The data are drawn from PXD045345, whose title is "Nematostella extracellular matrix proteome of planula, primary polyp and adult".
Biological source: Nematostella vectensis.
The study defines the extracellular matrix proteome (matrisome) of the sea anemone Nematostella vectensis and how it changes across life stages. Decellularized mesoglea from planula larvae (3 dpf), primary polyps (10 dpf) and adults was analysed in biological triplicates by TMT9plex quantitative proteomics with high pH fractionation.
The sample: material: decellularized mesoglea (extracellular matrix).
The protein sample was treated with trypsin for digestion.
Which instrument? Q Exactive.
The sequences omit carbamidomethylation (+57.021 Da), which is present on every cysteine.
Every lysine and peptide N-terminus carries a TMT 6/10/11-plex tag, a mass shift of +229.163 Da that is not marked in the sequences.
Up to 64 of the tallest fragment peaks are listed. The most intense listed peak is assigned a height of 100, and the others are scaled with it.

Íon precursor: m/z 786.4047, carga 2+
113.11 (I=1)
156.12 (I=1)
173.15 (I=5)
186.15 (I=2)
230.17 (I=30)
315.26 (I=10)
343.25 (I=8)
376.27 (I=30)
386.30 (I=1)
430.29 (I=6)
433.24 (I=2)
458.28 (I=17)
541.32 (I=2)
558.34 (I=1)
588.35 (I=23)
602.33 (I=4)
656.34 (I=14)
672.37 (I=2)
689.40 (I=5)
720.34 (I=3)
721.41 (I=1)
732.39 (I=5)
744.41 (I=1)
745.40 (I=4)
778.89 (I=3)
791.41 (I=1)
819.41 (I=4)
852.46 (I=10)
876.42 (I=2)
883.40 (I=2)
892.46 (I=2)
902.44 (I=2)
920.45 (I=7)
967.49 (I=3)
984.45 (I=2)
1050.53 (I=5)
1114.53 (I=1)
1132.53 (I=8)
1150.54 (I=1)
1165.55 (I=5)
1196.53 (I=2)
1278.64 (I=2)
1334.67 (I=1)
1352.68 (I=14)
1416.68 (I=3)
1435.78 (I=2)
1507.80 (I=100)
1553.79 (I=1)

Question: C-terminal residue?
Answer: K, that is, lysine.

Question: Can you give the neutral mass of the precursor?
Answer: Multiplying (m/z − 1.00728) by 2 gives a neutral mass of 1570.795 Da.

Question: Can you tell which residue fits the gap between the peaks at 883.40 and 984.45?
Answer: With a residue mass of 101.05, threonine (T) matches the gap of 101.05.

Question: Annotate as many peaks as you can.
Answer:
376.27 y1 +K
588.35 y3 +PD
689.40 y4 +T
852.46 y5 +Y
967.49 y6 +D
1114.53 y7 +M[+15.9949]
343.25 b1 +I
458.28 b2 +D
720.34 b4 +M[+15.9949]D
883.40 b5 +Y
984.45 b6 +T
1196.53 b8 +PD
672.37 y4-NH3
1050.53 y7-CH4SO
1165.55 y8-CH4SO
541.32 b3-CH4SO
656.34 b4-CH4SO
819.41 b5-CH4SO
920.45 b6-CH4SO
1132.53 b8-CH4SO
315.26 a1
430.29 a2
230.17 whole tag

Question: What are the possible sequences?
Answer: IDM[+15.9949]DYTPDK
Est. probability: 99%
Other candidates: -

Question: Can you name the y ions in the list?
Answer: y1, y3, y4, y5, y6 and y7.

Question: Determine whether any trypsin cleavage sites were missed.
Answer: The peptide contains none.

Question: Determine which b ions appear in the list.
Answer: b1, b2, b4, b5, b6 and b8.